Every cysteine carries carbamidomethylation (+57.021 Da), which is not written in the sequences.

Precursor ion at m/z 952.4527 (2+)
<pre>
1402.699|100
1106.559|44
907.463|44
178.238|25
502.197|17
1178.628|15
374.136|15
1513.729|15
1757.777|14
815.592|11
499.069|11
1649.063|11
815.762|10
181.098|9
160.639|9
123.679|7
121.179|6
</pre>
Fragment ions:
y8+	907.463
y11+	1106.559
y14+	1402.699
b3+	374.136
b4+	502.197
y15-NH3+	1513.729
b2-CH4SO+	181.098
Rank 1: M(ox)PEQPQAGAAPTTTFGQR
Match probability: 60%

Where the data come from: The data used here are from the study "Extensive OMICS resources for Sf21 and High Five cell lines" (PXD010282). Species listed for the study: Spodoptera frugiperda and Trichoplusia ni. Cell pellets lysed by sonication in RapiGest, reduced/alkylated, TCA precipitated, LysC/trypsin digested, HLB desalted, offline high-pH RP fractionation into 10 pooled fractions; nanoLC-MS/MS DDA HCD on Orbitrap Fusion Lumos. Sample conditions: strain: High Five; material: cells; extract: tryptic peptides, high pH reversed-phase prefractionated; method: MaxQuant Andromeda peak list, HCD FTMS. Protease for the digest: trypsin. Peaks come from MaxQuant's processed lists, in which most multiply charged fragments are given as 1+.